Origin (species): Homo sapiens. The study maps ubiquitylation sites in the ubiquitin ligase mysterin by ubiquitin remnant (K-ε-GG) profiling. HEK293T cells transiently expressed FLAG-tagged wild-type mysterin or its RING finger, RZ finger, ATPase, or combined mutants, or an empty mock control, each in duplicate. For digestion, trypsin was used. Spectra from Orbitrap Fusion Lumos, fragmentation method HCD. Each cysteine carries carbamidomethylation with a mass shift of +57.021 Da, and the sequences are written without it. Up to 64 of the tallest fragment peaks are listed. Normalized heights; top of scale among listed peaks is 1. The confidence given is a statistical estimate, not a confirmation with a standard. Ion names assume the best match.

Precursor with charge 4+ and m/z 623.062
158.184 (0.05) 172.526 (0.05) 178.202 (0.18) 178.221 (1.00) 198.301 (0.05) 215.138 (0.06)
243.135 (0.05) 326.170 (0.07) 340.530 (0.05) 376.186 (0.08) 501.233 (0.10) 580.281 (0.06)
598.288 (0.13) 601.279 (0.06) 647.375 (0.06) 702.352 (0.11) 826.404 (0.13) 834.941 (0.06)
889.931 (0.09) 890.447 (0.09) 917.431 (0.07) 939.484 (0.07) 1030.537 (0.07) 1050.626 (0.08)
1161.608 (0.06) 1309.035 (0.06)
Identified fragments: 598.288 is b(5) | 826.404 is b(7) | 702.352 is y(10)²⁺ | 501.233 is b(4) | 889.931 is y(13)²⁺ | 939.484 is b(8) | 1030.537 is y(7) | 917.431 is y(6) | 580.281 is y(8)²⁺
Interpretation: KQDEPIDLFMIEIMEMK[GG]HK
Posterior probability: 98%
Alternatives: none in contention
Chemical formula: C109H177N27O33S3 | Explained intensity: 28% | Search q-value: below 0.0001 | Protein match: T-complex protein 1 subunit zeta (CCT6A, P40227)